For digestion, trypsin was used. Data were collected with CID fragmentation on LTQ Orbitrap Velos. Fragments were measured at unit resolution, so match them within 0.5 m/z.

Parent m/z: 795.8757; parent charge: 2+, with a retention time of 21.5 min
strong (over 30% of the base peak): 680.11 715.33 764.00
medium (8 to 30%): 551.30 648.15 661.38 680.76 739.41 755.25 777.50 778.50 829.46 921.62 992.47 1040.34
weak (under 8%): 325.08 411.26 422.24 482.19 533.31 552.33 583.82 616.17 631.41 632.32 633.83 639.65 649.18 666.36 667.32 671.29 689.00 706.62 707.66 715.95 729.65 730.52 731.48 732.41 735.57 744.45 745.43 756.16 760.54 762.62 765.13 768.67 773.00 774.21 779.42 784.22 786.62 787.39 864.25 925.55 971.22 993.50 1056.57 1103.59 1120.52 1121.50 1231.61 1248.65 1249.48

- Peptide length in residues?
  The peptide has 12 residues.

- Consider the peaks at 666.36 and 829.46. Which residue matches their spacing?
  gap=163.10; residue=tyrosine (Y); residue mass=163.06

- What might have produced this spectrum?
  ITQQQYYDEM[+15.9949]KK
Probability correct: 0.99
Other possibilities: none close

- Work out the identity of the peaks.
  b3-H2O at 325.08, y3 at 422.24, y4-H2O at 533.31, y4 at 551.30, y4 M+1 at 552.33, y5-H2O at 648.15, y5-H2O M+1 at 649.18, y5 at 666.36, y10-H2O(2+) at 680.11, y11(2+) at 739.41, b6-H2O at 744.45, y6 at 829.46, b7 at 925.55, y7 at 992.47, y7 M+1 at 993.50, b8 at 1040.34, y8-NH3 at 1103.59, y8 at 1120.52, y8 M+1 at 1121.50, y9-NH3 at 1231.61, y9 at 1248.65, y9 M+1 at 1249.48

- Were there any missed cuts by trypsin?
  Missed cleavage count: 1; located after K11.

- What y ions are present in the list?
  y3, y4, y5, y6, y7, y8, y9 and y11.

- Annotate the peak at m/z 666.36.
  The peak at m/z 666.36 comes from y5, that is, the last 5 residues (DEMKK), charge 1+.

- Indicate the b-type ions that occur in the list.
  b7 and b8.